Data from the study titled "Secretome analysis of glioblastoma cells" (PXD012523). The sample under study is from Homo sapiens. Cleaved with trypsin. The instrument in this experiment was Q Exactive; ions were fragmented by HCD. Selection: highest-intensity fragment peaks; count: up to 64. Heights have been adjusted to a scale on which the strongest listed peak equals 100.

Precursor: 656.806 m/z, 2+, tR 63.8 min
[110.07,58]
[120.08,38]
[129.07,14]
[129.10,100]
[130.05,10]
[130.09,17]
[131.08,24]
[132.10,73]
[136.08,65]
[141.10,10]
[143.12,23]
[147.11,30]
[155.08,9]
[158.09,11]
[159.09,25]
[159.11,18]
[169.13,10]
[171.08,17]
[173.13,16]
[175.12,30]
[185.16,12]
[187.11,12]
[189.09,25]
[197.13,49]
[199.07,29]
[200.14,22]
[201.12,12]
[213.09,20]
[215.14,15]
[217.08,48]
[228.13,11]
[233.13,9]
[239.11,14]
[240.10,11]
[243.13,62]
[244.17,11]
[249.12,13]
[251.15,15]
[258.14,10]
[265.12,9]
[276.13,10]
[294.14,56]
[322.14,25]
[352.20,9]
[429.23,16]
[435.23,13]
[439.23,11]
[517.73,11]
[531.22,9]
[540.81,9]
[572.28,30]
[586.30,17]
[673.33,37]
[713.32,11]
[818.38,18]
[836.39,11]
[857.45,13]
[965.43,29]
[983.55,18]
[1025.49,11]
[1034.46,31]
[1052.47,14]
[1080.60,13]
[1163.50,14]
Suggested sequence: (+57.02)-TYLHTYESEI
Assignment confidence: about even
Runners-up: TYLH(+57.02)TYESEI, less likely
Same sequence; the site is what is uncertain.
Measured neutral mass: 1311.597 Da
Ions assigned for the first candidate: 110.07 = H immonium; 131.08 = a1; 132.10 = y1; 136.08 = Y immonium; 243.13 = y2-18; 294.14 = a2; 322.14 = b2; 352.20 = int. LHT; 435.23 = b3; 517.73 = b8-18^2; 531.22 = int. HTYE; 572.28 = b4; 673.33 = b5; 818.38 = b6-18; 836.39 = b6; 965.43 = b7; 1034.46 = b8-18; 1052.47 = b8; 1163.50 = b9-18